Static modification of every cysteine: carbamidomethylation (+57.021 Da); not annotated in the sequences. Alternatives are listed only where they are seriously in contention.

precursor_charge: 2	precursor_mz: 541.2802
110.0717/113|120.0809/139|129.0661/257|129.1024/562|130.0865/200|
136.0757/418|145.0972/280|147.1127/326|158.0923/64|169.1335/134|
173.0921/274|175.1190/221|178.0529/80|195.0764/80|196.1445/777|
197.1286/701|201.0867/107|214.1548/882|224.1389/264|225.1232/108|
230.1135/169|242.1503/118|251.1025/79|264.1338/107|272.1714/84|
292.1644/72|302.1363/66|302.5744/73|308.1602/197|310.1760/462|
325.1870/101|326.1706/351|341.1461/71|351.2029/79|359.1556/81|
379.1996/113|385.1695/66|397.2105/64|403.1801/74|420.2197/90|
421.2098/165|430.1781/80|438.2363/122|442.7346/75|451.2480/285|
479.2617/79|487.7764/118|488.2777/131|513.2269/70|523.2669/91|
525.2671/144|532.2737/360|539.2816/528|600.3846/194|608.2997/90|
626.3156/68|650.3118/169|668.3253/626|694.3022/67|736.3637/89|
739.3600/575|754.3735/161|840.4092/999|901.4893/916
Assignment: QITAETQYK - 99%
Modified residues: none
Theoretical neutral mass: 1080.5451 Da
Mass error: +0.7 ppm
Bond coverage: 7 of 8
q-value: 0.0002
Precursor neutral mass: 1080.546 Da
Peak identities: 129.1024 = y1-H2O, 130.0865 = y1-NH3, 136.0757 = imm(Y), 145.0972 = int(TA-CO), 147.1127 = y1, 173.0921 = int(TA), 201.0867 = int(AE), 214.1548 = a2, 224.1389 = b2-H2O, 225.1232 = b2-NH3, 230.1135 = int(TQ), 242.1503 = b2, 292.1644 = y2-H2O, 302.1363 = int(TAE), 310.1760 = y2, 325.1870 = b3-H2O, 326.1706 = b3-NH3, 341.1461 = int(ETQ-H2O), 359.1556 = int(ETQ), 397.2105 = b4-NH3, 403.1801 = int(TAET), 421.2098 = y3-NH3, 438.2363 = y3, 525.2671 = b5-H2O, 532.2737 = p-H2O(2+), 539.2816 = y4, 626.3156 = b6-H2O, 650.3118 = y5-H2O, 668.3253 = y5, 739.3600 = y6, 754.3735 = b7-H2O, 840.4092 = y7

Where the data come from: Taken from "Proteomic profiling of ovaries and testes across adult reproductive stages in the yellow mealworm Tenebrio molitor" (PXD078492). Sample source (organism): Tenebrio molitor. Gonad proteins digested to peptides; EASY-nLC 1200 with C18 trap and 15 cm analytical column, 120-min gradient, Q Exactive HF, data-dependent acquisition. The sample: material: ovary; time: 1 days post-eclosion. The digestion used trypsin. Run on Q Exactive HF, fragmented with HCD.